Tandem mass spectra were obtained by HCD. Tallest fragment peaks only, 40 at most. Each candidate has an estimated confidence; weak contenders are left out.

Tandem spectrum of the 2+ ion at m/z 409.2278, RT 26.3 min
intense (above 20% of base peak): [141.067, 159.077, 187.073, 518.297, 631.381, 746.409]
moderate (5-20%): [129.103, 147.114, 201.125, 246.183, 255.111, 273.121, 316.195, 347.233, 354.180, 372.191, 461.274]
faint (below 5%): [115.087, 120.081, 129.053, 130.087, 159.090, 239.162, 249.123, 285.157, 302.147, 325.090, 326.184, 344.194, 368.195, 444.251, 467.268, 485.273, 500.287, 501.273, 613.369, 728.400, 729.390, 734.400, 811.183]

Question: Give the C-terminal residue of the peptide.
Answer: Lysine, i.e. K.

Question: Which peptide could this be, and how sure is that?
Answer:
1) ADIGNTVK - 0.99

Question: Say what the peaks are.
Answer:
147.11,y1
246.18,y2
347.23,y3
461.27,y4
518.30,y5
631.38,y6
316.20,y6^2+
746.41,y7
187.07,b2
129.10,y1-H2O
130.09,y1-NH3
444.25,y4-NH3
500.29,y5-H2O
501.27,y5-NH3
613.37,y6-H2O
728.40,y7-H2O
729.39,y7-NH3
159.08,a2
201.13,TV internal
255.11,GNT-H2O internal
273.12,GNT internal
285.16,IGN internal
372.19,GNTV internal

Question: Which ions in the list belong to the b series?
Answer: b2.